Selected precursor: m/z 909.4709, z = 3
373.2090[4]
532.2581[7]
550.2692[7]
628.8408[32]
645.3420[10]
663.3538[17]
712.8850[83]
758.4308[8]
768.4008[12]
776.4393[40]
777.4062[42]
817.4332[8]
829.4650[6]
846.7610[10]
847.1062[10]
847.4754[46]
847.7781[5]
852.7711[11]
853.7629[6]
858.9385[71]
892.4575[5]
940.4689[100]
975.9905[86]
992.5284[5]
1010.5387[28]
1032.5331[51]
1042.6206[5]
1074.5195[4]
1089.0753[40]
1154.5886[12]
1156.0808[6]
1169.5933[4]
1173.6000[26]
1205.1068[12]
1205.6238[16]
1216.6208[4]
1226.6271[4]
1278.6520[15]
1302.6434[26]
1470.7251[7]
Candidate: GIFTMLLAYYEPAPKN(+0.98)VADEIIEK
Chance of being right: 0.95
Modified residues: deamidation on N16 | Elemental formula: C127H196N26O38S | Precursor mass error: -0.6 ppm | Cleavages seen: 13 of 23 | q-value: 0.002
Assignments:
y16++	940.4689
y17++	975.9905
y13++	712.8850
y15++	858.9385
y18++	1032.5331
b8	847.4754
y14++	777.4062
y19++	1089.0753
b7	776.4393
y11++	628.8408
b9	1010.5387
b10	1173.6000
b11	1302.6434
b6	663.3538
y22++	1278.6520
y21++	1205.1068
y20++	1154.5886
y14-H2O++	768.4008
y22+++	852.7711
b6-H2O	645.3420
b7-H2O	758.4308
y7	817.4332
b5-H2O	532.2581
b5	550.2692
b13	1470.7251
b8-H2O	829.4650
b9-H2O	992.5284
b21++	1169.5933

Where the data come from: Experimental condition: organism: acid mine drainage microbial community; material: biofilm; time: time point 0; setting: laboratory bioreactor, 40 °C, aerobic. The digesting enzyme was trypsin. Peptides were fragmented with CID and the spectra were recorded on LTQ Orbitrap Velos.